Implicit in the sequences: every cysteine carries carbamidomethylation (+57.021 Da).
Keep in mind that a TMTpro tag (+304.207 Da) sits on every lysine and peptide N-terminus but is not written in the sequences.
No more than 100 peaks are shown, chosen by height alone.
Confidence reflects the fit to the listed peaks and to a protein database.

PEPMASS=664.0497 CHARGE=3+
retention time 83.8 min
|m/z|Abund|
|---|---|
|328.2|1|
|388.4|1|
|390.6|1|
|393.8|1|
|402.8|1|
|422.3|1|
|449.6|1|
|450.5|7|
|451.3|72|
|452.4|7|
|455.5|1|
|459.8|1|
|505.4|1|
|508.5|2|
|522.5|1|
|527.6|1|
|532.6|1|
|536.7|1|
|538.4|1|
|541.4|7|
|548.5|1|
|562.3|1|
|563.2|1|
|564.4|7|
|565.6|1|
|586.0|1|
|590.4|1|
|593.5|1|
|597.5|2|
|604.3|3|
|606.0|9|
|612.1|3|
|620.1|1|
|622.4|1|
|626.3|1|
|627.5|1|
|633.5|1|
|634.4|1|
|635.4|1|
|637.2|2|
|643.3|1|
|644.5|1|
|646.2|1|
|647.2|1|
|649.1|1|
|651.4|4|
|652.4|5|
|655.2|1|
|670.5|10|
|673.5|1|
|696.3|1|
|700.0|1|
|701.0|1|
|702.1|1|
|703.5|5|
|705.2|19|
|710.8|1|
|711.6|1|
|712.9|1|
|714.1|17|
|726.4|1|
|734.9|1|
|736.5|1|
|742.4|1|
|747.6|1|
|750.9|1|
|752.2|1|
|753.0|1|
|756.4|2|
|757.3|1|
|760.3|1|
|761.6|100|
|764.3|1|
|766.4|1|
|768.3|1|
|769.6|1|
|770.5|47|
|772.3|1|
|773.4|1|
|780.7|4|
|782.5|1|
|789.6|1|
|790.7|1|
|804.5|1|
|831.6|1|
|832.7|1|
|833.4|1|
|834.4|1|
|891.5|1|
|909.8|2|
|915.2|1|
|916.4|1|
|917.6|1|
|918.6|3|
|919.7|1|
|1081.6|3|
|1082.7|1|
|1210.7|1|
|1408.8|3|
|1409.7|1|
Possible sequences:
1. SIVVTNYEESIK - 0.99
Formula: C77[13C]14H150N16[15N]4O28; Calculated monoisotopic mass: 1989.1280 Da; Error: -0.3 ppm; Share of listed intensity explained: 79%; Bond coverage: 8 of 11; Protein match: 4-hydroxyphenylpyruvate dioxygenase (Hpd, P49429); Residues: 226-237; Protein's organism: Mus musculus; Order not fixed by the main ion series: S1-V3, T5-N6
Assignments:
- b11-18^2, 761.6
- y1, 451.3
- b11^2, 770.5
- b10-18^2, 705.2
- b10^2, 714.1
- b9^2, 670.5
- b8^2, 606.0
- b7^2, 541.4
- y1 M+1, 452.4
- y2, 564.4
- b4, 703.5
- y3, 651.4
- b6, 918.6
- b7, 1081.6
- b10-18, 1408.8
- b3, 604.3
- y2 M+1, 565.6
- b10-18 M+1, 1409.7
- b7 M+1, 1082.7
- b6 M+1, 919.7

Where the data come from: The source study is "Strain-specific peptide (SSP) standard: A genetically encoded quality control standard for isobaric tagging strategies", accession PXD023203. The sample material stems from Mus musculus. Experimental condition: material: liver; mixed channels: liver from 8 mouse strains (129S1/SvImJ, A/J, C57BL/6J, CAST/EiJ, NOD/ShiLtJ, NZO/HlLtJ, PWK/PhJ, WSB/EiJ). Enzyme used for proteolysis: trypsin. Setup: Orbitrap Eclipse, CID. MS2 resolution: low (0.5 m/z tolerance).